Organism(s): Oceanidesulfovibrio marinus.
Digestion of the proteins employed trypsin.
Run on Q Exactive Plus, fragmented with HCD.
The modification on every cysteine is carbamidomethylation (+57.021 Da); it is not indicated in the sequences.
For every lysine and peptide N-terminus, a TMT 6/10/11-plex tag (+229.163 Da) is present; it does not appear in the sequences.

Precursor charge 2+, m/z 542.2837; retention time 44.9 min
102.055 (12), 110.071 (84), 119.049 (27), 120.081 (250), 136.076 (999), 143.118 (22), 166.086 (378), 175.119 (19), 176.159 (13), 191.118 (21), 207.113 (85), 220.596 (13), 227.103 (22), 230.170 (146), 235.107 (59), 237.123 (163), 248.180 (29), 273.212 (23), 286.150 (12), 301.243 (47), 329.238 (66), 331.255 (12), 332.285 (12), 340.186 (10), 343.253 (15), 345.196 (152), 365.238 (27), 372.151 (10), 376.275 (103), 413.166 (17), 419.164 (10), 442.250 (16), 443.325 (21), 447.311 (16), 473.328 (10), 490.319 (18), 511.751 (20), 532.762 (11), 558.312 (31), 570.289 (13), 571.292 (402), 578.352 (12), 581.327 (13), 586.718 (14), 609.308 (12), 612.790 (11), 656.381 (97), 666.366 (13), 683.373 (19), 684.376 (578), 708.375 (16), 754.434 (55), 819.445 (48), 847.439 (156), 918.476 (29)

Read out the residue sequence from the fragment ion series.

Precursor record: m/z 542.2837 | charge 2+ | neutral mass 1082.553 Da.

b series, read from the N-terminus, starting from a proton (1.007):
b1 345.196: +344.189 = D with the terminal +229.16
b2 442.250: +97.054 = P
b3 571.292: +129.042 = E
b4 684.376: +113.084 = L/I
b5 847.439: +163.063 = Y
b6 918.476: +71.037 = A
Gap between the last b ion and the whole peptide (MH+, less water): 147.07 = F

The match is DPEIYAF (calculated mass 1082.549 Da). The steps do not tell L from I, so the letters chosen there are not shown by the ladders.

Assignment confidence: high, 98%
Fragment annotation:
102.055	imm E
120.081	imm F
136.076	imm Y
166.086	y1
207.113	int(YA-CO)
227.103	int(PE)
230.170	cleaved tag
235.107	int(YA)
237.123	y2
340.186	int(PEI)
345.196	b1
442.250	b2
571.292	b3
656.381	a4
666.366	b4-H2O
684.376	b4
819.445	a5
847.439	b5
918.476	b6